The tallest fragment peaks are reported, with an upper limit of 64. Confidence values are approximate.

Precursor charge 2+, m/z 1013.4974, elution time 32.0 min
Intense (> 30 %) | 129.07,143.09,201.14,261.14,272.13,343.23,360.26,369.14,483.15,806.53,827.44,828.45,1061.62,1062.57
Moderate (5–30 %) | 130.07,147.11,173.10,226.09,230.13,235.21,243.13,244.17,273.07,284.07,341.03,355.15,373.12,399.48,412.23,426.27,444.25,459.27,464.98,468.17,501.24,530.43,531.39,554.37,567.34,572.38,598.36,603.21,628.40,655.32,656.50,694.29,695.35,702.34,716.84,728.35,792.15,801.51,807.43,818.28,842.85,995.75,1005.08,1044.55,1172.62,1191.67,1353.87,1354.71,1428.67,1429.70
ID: AAEATGATYEPHPAEAVVNK [99%]
PTMs: none
Chemical formula: C88H136N24O31
Monoisotopic mass: 2024.9803 Da
Share of listed intensity explained: 52%
Bond coverage: 14 of 19
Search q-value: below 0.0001
Taxon: Mycolicibacterium smegmatis
Measured neutral mass: 2024.980 Da
Order taken from the database: Y9-E10, P11-H12, P13-E15
Annotation:
147.11: y1+
261.14: y2+
360.26: y3+
459.27: y4+
530.43: y5+
827.44: y8+
1061.62: y10+
1353.87: y12+
792.15: y15++
143.09: b2+
272.13: b3+
343.23: b4+
444.25: b5+
501.24: b6+
572.38: b7+
129.07: y1-H2O+
243.13: y2-H2O+
1172.62: y11-H2O+
426.27: b5-H2O+
554.37: b7-H2O+
655.32: b8-H2O+
244.17: a3+ or y2-NH3+
1044.55: y10-NH3+ or b11-H2O+
828.45: y8+ 13C
1354.71: y12+ 13C

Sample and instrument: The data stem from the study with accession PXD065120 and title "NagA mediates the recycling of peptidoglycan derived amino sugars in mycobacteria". Taxon: Mycolicibacterium smegmatis. Experimental condition: material: whole cells; medium: Middlebrook 7H9; time: mid-exponential phase (OD600 0.8); genotype: nagA deletion mutant. Digestion protease: trypsin. MS instrument: Orbitrap Fusion. Expect fragment mass errors of up to 0.5 m/z.